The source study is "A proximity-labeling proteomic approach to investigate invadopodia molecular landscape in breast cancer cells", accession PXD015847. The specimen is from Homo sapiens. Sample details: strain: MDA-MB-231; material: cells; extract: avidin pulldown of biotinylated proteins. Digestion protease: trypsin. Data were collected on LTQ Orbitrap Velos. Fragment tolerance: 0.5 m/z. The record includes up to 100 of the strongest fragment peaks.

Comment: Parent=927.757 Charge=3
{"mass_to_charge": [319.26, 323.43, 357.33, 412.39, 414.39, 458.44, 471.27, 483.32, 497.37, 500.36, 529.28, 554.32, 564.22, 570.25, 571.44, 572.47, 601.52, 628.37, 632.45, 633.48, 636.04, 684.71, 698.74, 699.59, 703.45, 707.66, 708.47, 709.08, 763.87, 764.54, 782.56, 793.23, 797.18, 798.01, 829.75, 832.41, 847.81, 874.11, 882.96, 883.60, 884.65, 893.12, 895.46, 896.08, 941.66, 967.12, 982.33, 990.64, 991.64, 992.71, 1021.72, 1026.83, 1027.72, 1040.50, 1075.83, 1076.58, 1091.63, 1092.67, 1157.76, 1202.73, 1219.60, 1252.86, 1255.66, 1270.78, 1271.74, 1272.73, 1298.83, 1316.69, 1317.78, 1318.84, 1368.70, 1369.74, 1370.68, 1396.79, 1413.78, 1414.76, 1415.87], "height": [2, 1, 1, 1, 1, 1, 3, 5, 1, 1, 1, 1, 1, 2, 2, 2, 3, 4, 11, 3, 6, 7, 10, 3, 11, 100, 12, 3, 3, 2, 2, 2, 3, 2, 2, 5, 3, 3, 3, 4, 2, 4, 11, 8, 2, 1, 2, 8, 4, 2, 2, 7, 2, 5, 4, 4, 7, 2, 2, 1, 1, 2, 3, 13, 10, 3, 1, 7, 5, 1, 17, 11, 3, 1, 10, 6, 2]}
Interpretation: GGLKGSKS(ph)EDSELPPQTASEAPSEGSR (70%); GGLKGSKSEDS(ph)ELPPQTASEAPSEGSR (10%); GGLKGS(ph)KSEDSELPPQTASEAPSEGSR (10%)
The fragments leave the site open.
Species: Homo sapiens
Matched peaks (first sequence):
| m/z | ion |
|---|---|
| 707.66 | y14²⁺ |
| 1368.70 | b13 |
| 1270.78 | b13-H3PO4 |
| 1369.74 | b13 isotope |
| 895.46 | precursor-H3PO4³⁺ |
| 632.45 | y6 |
| 703.45 | y7 |
| 1271.74 | b13-H3PO4 isotope |
| 1413.78 | y14 |
| 698.74 | y14-H2O²⁺ or y14-NH3²⁺ |
| 990.64 | y10 |
| 1316.69 | y13 |
| 1091.63 | y11 |
| 1026.83 | b21-H3PO4²⁺ |
| 636.04 | b13-H3PO4²⁺ |
| 1414.76 | y14 isotope |
| 832.41 | y8 |
| 483.32 | b6-NH3 |
| 1317.78 | y13 isotope |
| 991.64 | y10 isotope |
| 882.96 | b18-H3PO4²⁺ |
| 633.48 | y6 isotope |
| 797.18 | b16-H3PO4²⁺ |
| 847.81 | b17-H3PO4²⁺ |
| 471.27 | b10-H3PO4²⁺ |
| 1255.66 | b12 |
| 319.26 | y3 |
| 500.36 | b6 |